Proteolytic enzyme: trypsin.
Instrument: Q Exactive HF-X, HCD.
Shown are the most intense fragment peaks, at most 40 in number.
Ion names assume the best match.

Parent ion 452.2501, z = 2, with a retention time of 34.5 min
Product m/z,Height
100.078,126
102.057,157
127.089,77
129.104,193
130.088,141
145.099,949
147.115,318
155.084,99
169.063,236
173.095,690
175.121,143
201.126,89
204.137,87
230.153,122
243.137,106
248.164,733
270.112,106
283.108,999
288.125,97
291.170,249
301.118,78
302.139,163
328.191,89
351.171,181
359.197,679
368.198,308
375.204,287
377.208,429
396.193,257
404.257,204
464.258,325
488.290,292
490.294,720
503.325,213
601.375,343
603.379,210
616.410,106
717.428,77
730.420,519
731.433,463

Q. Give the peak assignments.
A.
147.12 → y1 +K
248.16 → y2 +T
377.21 → y3 +E
490.29 → y4 +L
603.38 → y5 +L
717.43 → y6 +N
301.12 → b3 +EGN
129.10 → y1-H2O
130.09 → y1-NH3
230.15 → y2-H2O
359.20 → y3-H2O
169.06 → b2-H2O
283.11 → b3-H2O
396.19 → b4-H2O
102.06 → a1
243.14 → int. LE

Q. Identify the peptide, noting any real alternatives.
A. EGNLLETK (firm, 99%)
Probable co-eluting peptide: TAELIAER (2+, m/z 451.76): b2 173.10, y1 175.12, b3 302.14, y3 375.20, y4 488.29, y5 601.38, y6 730.42